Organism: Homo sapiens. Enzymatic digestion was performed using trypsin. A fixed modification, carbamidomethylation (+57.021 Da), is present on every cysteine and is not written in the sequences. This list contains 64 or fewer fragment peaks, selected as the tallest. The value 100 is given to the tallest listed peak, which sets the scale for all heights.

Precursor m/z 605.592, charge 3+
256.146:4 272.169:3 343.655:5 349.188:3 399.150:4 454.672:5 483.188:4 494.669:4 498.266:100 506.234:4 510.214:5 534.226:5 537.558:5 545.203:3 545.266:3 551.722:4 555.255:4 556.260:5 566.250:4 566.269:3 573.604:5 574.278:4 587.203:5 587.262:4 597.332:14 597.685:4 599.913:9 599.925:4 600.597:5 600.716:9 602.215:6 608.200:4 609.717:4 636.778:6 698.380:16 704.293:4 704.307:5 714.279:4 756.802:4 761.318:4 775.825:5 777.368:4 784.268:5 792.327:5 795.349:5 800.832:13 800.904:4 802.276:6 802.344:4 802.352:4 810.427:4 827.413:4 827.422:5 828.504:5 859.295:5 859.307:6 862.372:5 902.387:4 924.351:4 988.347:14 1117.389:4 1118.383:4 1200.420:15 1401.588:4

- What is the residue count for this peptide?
  15 residues in total.

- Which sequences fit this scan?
  - RFSDS(+79.97)EGEETVPEPR (fairly confident, 85%)
- RFS(+79.97)DSEGEETVPEPR (doubtful, 10%)

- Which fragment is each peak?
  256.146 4 ?
272.169 3 y2
343.655 5 ?
349.188 3 ?
399.150 4 ?
454.672 5 ?
483.188 4 ?
494.669 4 b8++
498.266 100 y4
506.234 4 b4
510.214 5 ?
534.226 5 ?
537.558 5 ?
545.203 3 ?
545.266 3 ?
551.722 4 ?
555.255 4 ?
556.260 5 ?
566.250 4 ?
566.269 3 ?
573.604 5 ?
574.278 4 ?
587.203 5 ?
587.262 4 ?
597.332 14 y5
597.685 4 ?
599.913 9 precursor-NH3+++
599.925 4 ?
600.597 5 ?
600.716 9 b10-H2O++
602.215 6 ?
608.200 4 ?
609.717 4 b10++
636.778 6 ?
698.380 16 y6
704.293 4 b6-H3PO4
704.307 5 ?
714.279 4 ?
756.802 4 ?
761.318 4 b7-H3PO4
775.825 5 ?
777.368 4 ?
784.268 5 b6-H2O
792.327 5 ?
795.349 5 ?
800.832 13 ?
800.904 4 ?
802.276 6 b6
802.344 4 ?
802.352 4 ?
810.427 4 ?
827.413 4 ?
827.422 5 y7
828.504 5 ?
859.295 5 b7
859.307 6 ?
862.372 5 ?
902.387 4 ?
924.351 4 ?
988.347 14 b8
1117.389 4 b9
1118.383 4 b9 isotope
1200.420 15 b10-H2O
1401.588 4 ?

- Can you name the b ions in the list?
  b4, b6, b7, b8, b9 and b10.

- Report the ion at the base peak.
  Assignment for m/z 498.266: y4, i.e. the last 4 residues (PEPR), charge 1+.